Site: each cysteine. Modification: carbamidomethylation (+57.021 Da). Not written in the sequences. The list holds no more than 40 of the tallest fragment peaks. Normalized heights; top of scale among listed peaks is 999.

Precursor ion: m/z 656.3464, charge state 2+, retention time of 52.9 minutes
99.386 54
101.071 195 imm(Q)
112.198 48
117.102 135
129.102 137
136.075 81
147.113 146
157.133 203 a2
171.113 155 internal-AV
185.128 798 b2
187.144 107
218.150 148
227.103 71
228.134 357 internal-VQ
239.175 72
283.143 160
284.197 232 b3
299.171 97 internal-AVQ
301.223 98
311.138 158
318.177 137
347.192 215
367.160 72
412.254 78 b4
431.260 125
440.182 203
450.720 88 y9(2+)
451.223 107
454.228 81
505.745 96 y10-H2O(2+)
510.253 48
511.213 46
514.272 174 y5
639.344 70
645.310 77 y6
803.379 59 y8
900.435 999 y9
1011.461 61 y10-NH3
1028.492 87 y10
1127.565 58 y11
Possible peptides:
1) IAVQPGTMGPQGR, confident, 99%
Mods: none
Elemental formula: C55H94N18O17S
Theoretical neutral mass: 1310.6765 Da
Intensity explained: 60%
Bonds covered: 6 of 12
Residues whose order the peaks leave open: I1-A2, G6-T7, G9-R13

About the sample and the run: The sample was prepared from Rattus norvegicus. Conditions of this sample: strain: Wistar; material: cerebrospinal fluid extracellular vesicles; extract: size-exclusion EV isolation, RIPA lysis, tryptic digest. Protease used: trypsin. MS/MS acquired on Q Exactive HF-X.